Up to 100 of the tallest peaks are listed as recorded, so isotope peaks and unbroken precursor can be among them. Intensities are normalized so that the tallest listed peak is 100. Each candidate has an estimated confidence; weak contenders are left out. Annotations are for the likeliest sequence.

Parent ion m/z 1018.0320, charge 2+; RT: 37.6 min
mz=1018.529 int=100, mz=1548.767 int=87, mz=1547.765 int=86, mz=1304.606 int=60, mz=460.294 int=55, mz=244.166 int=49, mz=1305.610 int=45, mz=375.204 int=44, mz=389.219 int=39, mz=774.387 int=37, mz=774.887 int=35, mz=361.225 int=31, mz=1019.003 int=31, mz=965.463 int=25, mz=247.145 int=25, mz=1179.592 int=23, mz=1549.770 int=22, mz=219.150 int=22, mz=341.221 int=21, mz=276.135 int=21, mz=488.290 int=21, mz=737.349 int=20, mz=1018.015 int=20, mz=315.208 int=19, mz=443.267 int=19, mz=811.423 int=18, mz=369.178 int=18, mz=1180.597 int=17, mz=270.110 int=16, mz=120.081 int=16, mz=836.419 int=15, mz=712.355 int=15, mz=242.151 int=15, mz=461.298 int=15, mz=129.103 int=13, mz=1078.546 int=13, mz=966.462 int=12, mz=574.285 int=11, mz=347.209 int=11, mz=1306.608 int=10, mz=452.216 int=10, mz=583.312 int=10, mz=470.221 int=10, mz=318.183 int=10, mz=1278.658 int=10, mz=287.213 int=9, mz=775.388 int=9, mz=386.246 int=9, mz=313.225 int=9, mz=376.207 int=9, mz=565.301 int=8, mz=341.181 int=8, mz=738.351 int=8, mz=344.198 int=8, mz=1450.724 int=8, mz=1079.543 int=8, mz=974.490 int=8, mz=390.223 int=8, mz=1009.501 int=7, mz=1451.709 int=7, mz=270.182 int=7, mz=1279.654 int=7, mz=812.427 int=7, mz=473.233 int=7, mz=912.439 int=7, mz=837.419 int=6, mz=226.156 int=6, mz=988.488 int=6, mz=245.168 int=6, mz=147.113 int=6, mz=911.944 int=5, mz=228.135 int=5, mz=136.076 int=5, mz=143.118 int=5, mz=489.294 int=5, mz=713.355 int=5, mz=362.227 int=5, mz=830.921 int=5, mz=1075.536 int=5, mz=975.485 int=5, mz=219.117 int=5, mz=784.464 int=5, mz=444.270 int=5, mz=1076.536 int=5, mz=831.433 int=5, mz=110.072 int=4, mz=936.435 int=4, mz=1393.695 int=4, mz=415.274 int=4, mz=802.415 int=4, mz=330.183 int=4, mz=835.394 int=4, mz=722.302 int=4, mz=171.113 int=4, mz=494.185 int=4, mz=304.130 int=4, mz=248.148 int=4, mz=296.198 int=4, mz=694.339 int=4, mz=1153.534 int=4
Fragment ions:
- 147.11: y(1) +K
- 244.17: y(2) +P
- 473.23: y(5) +GGD
- 574.29: y(6) +T
- 737.35: y(7) +Y
- 836.42: y(8) +V
- 965.46: y(9) +E
- 1078.55: y(10) +I
- 1179.59: y(11) +T
- 1278.66: y(12) +V
- 1393.70: y(13) +D
- 1450.72: y(14) +G
- 1547.77: y(15) +P
- 774.39: y(15)^2
- 830.92: y(16)^2 +L
- 247.15: b(2) +VF
- 318.18: b(3) +A
- 375.20: b(4) +G
- 488.29: b(5) +L
- 129.10: y(1)-18
- 226.16: y(2)-18
- 341.18: y(3)-18
- 219.15: a(2)
- 347.21: a(4)
- 460.29: a(5)
- 143.12: internal-GL-28
- 171.11: internal-GL
- 242.15: internal-AGL
- 270.11: internal-PGD
- 276.14: internal-FAG
- 369.18: internal-PGDV
- 389.22: internal-FAGL
- 583.31: internal-PGDVTI
- 120.08: Imm-F
- 136.08: Imm-Y
- 245.17: y(2) 13C
- 248.15: b(2) 13C
- 376.21: b(4) 13C
- 390.22: internal-FAGL 13C
- 461.30: a(5) 13C
- 489.29: b(5) 13C
- 738.35: y(7) 13C
- 774.89: y(15)^2 13C
- 775.39: y(15)^2 13C2
- 837.42: y(8) 13C
- 966.46: y(9) 13C
- 1079.54: y(10) 13C
- 1180.60: y(11) 13C
- 1279.65: y(12) 13C
- 1548.77: y(15) 13C
- 1549.77: y(15) 13C2
Best hit: VFAGLPGDVTIEVYTGGDPK
Match confidence: near certain, 99%
Theoretical neutral mass: 2034.0310 Da
Backbone bonds with an ion: 16 of 19
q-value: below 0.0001
Source protein: AhpF family protein/thioredoxin reductase (DVU_0283, Q72FD1)
Residues: 124-143
Order not fixed by the main ion series: V1-F2, G16-D18

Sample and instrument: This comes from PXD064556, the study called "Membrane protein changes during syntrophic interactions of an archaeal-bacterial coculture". The study covers Nitratidesulfovibrio vulgaris str. Hildenborough and Methanococcus maripaludis S2. Sample details: material: whole cells; medium: CCMA medium, anaerobic, 37 °C; time: stationary phase. Protein cleavage by trypsin. The peptide ions were fragmented by HCD; the mass spectrometer was Orbitrap Exploris 480.